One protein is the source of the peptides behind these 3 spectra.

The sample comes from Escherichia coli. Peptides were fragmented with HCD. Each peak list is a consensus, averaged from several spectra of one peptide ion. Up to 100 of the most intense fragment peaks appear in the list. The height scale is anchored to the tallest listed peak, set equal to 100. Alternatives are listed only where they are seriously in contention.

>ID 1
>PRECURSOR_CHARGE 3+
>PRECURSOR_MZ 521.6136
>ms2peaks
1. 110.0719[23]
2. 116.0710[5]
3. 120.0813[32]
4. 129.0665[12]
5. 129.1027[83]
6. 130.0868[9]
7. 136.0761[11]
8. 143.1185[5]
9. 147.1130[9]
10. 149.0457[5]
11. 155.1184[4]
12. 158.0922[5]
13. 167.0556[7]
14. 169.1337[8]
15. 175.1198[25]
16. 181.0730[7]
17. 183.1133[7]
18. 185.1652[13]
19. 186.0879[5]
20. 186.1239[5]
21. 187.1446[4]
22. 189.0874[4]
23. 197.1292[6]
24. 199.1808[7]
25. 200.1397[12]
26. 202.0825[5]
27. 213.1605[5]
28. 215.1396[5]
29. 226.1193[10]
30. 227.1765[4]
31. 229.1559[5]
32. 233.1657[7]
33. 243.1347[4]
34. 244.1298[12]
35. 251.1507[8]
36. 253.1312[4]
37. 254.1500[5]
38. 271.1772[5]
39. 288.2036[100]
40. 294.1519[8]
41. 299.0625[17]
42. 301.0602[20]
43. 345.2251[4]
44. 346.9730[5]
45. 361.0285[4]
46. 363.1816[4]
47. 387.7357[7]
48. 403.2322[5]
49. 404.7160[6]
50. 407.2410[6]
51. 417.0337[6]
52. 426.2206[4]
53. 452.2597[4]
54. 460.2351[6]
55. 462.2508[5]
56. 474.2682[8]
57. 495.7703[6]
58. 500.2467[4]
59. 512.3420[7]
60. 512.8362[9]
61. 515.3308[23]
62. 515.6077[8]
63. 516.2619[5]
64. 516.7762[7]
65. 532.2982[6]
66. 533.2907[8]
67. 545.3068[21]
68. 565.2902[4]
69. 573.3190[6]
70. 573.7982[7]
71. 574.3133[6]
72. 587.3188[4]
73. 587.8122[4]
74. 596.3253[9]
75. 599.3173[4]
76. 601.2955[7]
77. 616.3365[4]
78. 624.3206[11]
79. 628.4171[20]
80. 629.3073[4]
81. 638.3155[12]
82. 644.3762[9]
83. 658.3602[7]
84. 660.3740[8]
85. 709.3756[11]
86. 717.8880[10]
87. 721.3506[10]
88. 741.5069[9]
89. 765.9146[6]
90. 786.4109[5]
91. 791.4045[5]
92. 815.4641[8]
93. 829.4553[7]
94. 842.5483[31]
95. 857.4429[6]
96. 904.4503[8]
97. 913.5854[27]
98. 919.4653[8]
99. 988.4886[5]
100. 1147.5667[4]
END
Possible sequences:
* GADKQVIGQVAADLR, carrying a sodium ion in place of a proton (+21.982 Da) at an undetermined site, confident, 99%
Assigned peaks: 129.0665 (b2) | 158.0922 (y1-NH3) | 175.1198 (y1) | 271.1772 (y2-NH3) | 288.2036 (y2) | 403.2322 (y3) | 460.2351 (b9++) | 474.2682 (y4) | 515.6077 (precursor-H2O+++) | 545.3068 (y5) | 638.3155 (b13++) | 644.3762 (y6) | 709.3756 (y13-NH3++) | 717.8880 (y13++) | 791.4045 (b8) | 829.4553 (y8) | 919.4653 (b9)

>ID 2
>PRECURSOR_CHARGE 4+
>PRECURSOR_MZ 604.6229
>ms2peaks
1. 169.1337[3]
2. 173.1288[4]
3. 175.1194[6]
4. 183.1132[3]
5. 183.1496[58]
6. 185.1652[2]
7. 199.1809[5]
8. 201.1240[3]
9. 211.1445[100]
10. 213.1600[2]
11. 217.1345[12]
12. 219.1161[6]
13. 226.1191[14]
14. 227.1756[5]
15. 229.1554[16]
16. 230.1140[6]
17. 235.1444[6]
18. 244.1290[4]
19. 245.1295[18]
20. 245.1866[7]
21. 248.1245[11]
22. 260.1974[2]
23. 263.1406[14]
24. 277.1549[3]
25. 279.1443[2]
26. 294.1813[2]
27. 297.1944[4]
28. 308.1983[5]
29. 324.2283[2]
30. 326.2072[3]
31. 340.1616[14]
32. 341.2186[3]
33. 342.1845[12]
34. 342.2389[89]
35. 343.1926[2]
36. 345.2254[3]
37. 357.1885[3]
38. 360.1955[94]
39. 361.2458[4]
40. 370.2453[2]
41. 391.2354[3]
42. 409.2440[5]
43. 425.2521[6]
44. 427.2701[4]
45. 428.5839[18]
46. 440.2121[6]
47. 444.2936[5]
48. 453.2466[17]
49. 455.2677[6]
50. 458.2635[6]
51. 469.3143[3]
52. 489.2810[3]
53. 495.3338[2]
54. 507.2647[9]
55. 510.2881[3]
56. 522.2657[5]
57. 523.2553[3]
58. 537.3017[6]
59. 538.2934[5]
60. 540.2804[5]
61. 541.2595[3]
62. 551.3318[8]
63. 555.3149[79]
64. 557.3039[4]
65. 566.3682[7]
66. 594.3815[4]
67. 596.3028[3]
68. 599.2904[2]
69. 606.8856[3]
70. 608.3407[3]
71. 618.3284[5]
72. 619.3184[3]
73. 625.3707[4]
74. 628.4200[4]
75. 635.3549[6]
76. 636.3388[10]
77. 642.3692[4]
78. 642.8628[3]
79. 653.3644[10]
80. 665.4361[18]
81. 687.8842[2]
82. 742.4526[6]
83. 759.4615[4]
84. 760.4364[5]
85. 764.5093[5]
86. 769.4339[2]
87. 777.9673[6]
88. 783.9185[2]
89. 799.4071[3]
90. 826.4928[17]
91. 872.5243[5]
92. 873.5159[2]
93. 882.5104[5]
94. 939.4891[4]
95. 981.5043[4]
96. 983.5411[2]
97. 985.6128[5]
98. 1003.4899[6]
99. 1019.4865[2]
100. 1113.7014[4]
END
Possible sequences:
* VAKAPVVVPAGVDVKINGQVITIK, confident, 99%
Assigned peaks: 226.1191 (internal-PAG) | 229.1554 (y4-NH3++) | 260.1974 (y2) | 297.1944 (internal-KAP) | 341.2186 (internal-QVI) | 361.2458 (y3) | 370.2453 (b4) | 440.2121 (internal-PAGVD) | 551.3318 (y16+++) | 566.3682 (b6) | 606.8856 (y11++) | 665.4361 (b7) | 742.4526 (y14++) | 764.5093 (b8) | 777.9673 (y15++) | 826.4928 (y16++) | 872.5243 (y8) | 873.5159 (y8 isotope) | 985.6128 (y9) | 1113.7014 (y10)

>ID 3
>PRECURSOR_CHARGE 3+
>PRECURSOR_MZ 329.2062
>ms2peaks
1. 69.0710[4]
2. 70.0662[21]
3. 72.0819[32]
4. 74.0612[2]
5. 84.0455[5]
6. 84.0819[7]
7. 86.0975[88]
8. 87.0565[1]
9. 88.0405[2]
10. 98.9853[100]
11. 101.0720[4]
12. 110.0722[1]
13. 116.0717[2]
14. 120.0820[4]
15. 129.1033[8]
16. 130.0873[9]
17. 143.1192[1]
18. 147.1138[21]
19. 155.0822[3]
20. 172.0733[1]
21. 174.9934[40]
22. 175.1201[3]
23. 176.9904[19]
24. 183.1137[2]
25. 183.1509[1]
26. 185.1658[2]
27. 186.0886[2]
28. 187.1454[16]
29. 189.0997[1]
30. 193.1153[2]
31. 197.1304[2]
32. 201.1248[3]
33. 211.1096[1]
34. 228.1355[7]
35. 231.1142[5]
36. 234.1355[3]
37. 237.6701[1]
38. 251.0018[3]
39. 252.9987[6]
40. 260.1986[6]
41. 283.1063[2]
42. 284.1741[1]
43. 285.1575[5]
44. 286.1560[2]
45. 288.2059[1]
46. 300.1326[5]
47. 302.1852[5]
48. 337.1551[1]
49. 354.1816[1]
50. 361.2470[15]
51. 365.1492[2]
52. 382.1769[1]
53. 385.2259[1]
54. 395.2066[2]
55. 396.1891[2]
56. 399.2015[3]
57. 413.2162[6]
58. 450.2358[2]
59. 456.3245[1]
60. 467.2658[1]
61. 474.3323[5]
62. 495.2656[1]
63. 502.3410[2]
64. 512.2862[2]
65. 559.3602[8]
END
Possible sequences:
* INGQVITIK, confident, 99%
Assigned peaks: 72.0819 (imm(V)) | 74.0612 (y1++) | 84.0455 (imm(Q-NH3)) | 84.0819 (imm(K-NH3)) | 86.0975 (imm(L/I)) | 87.0565 (imm(N)) | 101.0720 (imm(Q)) | 129.1033 (y1-H2O) | 130.0873 (y1-NH3) | 147.1138 (y1) | 211.1096 (b2-NH3) | 228.1355 (b2) | 237.6701 (y4++) | 260.1986 (y2) | 285.1575 (b3) | 286.1560 (b3 isotope) | 300.1326 (internal-NGQ) | 361.2470 (y3) | 385.2259 (a4) | 395.2066 (b4-H2O) | 396.1891 (b4-NH3) | 399.2015 (internal-NGQV) | 413.2162 (b4) | 456.3245 (y4-H2O) | 474.3323 (y4) | 512.2862 (b5)

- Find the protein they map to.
  Large ribosomal subunit protein uL6 (rplF, P0AG55).

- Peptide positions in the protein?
  VAKAPVVVPAGVDVKINGQVITIK (4-27), INGQVITIK (19-27), GADKQVIGQVAADLR (135-149).

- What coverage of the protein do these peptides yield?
  Sequence coverage: 39/177 residues, 22%.